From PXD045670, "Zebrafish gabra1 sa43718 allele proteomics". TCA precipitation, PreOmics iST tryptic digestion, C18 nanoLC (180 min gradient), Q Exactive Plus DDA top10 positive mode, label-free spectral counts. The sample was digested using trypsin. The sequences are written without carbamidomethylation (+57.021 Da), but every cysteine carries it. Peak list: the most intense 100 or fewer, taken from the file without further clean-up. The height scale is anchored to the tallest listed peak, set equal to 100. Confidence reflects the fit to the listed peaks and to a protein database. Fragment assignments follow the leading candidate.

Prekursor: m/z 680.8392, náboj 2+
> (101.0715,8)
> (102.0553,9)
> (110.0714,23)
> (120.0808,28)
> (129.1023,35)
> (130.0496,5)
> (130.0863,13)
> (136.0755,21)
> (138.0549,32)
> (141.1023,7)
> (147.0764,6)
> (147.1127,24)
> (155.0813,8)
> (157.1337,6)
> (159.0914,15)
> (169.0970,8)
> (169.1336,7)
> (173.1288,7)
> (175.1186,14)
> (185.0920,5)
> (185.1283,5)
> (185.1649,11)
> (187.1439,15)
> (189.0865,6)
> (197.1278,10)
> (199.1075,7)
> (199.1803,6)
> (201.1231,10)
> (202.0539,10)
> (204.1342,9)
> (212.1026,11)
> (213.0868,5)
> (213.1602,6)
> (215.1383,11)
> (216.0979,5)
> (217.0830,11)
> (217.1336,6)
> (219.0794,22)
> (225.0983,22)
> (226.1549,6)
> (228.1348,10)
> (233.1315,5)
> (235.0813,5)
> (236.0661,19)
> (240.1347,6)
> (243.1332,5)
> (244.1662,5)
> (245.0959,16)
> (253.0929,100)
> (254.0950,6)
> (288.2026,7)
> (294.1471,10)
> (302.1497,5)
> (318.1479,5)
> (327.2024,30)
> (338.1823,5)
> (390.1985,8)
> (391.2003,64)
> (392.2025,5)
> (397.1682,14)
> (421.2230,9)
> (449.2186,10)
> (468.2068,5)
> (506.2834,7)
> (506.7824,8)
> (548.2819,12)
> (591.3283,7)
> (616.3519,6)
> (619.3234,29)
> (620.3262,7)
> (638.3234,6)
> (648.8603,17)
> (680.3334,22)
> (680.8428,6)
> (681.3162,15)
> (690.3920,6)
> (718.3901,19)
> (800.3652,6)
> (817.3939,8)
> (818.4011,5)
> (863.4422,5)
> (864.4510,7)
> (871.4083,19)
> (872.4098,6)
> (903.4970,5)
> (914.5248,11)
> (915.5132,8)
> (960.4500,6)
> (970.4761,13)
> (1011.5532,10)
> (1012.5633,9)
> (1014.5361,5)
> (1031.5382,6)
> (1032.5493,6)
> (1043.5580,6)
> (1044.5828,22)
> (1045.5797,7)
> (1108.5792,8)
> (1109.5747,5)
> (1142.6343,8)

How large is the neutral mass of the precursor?
Applying (m/z − 1.00728) × 2 yields 1359.664 Da.

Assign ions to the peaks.
y1: 147.1127
y2: 294.1471
y3: 391.2003
y10: 1108.5792
b2: 253.0929
b7: 800.3652
b8: 871.4083
b9: 970.4761
y1-H2O: 129.1023
y1-NH3: 130.0863
y3-CH4SO: 327.2024
y10-CH4SO: 1044.5828
b2-H2O: 235.0813
a2: 225.0983
p++: 680.8428
internal PFG: 302.1497
internal PFGF: 449.2186
internal PFGFV: 548.2819
internal PFGFVA: 619.3234
imm. H: 110.0714
imm. F: 120.0808
b2 iso1: 254.0950
y3 iso1: 392.2025
internal PFGFVA iso1: 620.3262
b8 iso1: 872.4098
y10-CH4SO iso1: 1045.5797
y10 iso1: 1109.5747

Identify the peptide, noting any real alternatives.
DHPFGFVAVPM(+15.99)K
Probability correct: 0.99

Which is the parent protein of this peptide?
SUMO-conjugating enzyme UBC9-A (ube2ia, Q9W6H5), residues 19 to 30.

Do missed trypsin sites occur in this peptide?
It has none.

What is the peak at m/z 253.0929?
Ion: b2. m/z: 253.0929. Corresponds to the first 2 residues (DH), charge 1+.

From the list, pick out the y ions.
y1, y2, y3 and y10.